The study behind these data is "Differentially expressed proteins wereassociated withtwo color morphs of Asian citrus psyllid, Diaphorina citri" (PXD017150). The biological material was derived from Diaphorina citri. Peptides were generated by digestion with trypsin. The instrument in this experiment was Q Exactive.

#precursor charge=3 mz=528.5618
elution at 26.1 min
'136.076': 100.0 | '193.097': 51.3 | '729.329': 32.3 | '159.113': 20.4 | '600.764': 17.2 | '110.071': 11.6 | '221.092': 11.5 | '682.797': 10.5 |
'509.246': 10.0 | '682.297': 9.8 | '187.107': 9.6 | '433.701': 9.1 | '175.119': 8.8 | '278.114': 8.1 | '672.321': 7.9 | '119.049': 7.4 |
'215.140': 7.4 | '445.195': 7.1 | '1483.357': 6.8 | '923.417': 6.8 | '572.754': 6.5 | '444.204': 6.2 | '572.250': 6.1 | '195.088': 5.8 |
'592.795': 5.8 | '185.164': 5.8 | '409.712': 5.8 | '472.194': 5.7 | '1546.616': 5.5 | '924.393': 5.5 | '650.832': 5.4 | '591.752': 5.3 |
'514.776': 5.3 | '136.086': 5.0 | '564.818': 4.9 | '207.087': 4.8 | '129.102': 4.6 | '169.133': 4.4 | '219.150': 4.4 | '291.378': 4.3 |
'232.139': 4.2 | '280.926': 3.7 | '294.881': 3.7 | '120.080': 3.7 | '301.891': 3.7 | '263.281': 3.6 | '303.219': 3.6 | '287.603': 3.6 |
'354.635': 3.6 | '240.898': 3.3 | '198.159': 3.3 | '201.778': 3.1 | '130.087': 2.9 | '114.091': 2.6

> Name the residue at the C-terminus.
Arginine (R)

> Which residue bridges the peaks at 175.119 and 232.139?
Spacing 57.020 -> glycine (G), residue mass 57.021.

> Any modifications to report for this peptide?
Modifications to report: none.

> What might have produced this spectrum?
GYYGGYGHGYGGYGR [confident, 99%]

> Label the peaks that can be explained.
Imm-Y	136.076
a_2	193.097
y_7	729.329
y_12²⁺	600.764
Imm-H	110.071
b_2	221.092
y_13²⁺ iso1	682.797
y_5	509.246
y_13²⁺	682.297
y_8²⁺	433.701
y_1	175.119
int. YGG	278.114
y_6	672.321
y_9	923.417
y_11²⁺ iso1	572.754
y_11²⁺	572.250
int. GH	195.088
y_2	232.139

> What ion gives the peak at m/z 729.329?
For m/z 729.329, the assignment is y_7: the last 7 residues (GYGGYGR), charge 1+.